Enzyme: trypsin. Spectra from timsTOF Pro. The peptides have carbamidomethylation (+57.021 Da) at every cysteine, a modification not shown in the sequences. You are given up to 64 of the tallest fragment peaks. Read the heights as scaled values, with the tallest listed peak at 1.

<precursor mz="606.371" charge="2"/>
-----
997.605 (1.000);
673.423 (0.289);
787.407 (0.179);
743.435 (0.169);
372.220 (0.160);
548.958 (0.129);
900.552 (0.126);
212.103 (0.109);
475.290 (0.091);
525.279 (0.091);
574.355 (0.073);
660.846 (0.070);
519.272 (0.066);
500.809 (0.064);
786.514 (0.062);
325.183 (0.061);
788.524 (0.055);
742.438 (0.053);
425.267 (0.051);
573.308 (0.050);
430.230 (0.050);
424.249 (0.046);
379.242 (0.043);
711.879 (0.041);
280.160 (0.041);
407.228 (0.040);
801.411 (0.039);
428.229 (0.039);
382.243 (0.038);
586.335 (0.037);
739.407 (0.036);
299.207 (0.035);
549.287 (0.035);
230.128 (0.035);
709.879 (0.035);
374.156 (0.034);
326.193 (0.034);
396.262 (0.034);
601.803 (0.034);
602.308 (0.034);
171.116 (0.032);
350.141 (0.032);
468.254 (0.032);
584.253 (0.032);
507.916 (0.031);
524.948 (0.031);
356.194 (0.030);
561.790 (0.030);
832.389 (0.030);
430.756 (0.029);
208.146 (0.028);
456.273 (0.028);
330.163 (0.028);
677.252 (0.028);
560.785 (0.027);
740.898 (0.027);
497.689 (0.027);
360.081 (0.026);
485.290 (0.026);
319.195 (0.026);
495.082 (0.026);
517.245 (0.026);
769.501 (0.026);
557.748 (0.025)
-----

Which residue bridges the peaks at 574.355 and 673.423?
The residue mass of valine (V) is 99.068, which matches the gap of 99.068.

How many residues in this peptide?
Number of residues: 12.

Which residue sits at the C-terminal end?
That is lysine (K).

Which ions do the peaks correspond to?
319.195	y3
475.290	y5
574.355	y6
673.423	y7
786.514	y8
900.552	y9
997.605	y10

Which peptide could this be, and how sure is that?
{"LTPNIVVVGATK": "confident"}

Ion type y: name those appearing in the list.
y3, y5, y6, y7, y8, y9 and y10.

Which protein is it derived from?
Polyisoprenylphosphate hexose-1-phosphotransferase hfsE (hfsE, A0A0H3CAU6), residues 173 to 184.